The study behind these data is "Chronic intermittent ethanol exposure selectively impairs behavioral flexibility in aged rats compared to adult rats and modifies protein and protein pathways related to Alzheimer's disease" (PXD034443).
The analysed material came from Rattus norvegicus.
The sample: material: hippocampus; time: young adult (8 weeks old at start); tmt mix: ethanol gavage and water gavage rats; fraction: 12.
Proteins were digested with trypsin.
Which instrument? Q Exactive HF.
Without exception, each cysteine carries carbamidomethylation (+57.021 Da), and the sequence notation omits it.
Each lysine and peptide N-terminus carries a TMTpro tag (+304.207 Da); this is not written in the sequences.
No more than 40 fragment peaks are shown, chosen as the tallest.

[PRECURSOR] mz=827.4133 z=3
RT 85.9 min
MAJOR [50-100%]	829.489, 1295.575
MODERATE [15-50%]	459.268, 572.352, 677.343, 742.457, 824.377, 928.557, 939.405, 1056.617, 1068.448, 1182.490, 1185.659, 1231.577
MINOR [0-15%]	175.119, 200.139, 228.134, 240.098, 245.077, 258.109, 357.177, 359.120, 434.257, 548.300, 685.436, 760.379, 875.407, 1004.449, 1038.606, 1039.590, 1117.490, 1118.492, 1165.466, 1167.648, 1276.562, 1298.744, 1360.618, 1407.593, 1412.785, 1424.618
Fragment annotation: {"175.12": "y1", "200.14": "internal NL-CO", "228.13": "internal NL", "240.10": "internal EQ-H2O", "245.08": "internal DE", "258.11": "internal EQ", "357.18": "internal ENL", "359.12": "internal DEN", "434.26": "b1", "459.27": "y4", "548.30": "b2", "572.35": "y5", "677.34": "b3", "685.44": "y6", "742.46": "y7", "760.38": "b4-CH4SO", "824.38": "b4", "829.49": "y8", "875.41": "b5-CH4SO", "928.56": "y9", "939.41": "b5", "1004.45": "b6-CH4SO", "1038.61": "y10-H2O", "1039.59": "y10-NH3", "1056.62": "y10", "1068.45": "b6", "1118.49": "b7-CH4SO", "1165.47": "b7-NH3", "1167.65": "y11-H2O", "1182.49": "b7", "1185.66": "y11", "1231.58": "b8-CH4SO", "1295.58": "b8", "1298.74": "y12", "1360.62": "b9-CH4SO", "1407.59": "b9-NH3", "1412.79": "y13", "1424.62": "b9"}
Matches:
* ENEM(+15.99)DENLEQVSGIIGNLR	very strong, 99%
Theoretical neutral mass: 2479.2185 Da | Precursor error: -0.2 ppm | Intensity explained: 99% | Cleavages seen: 16 of 18 | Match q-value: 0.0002 | Source protein: Synaptosomal-associated protein 25 (Snap25, P60881) | Taxon: Rattus norvegicus | Residues whose order the peaks leave open: G16-L18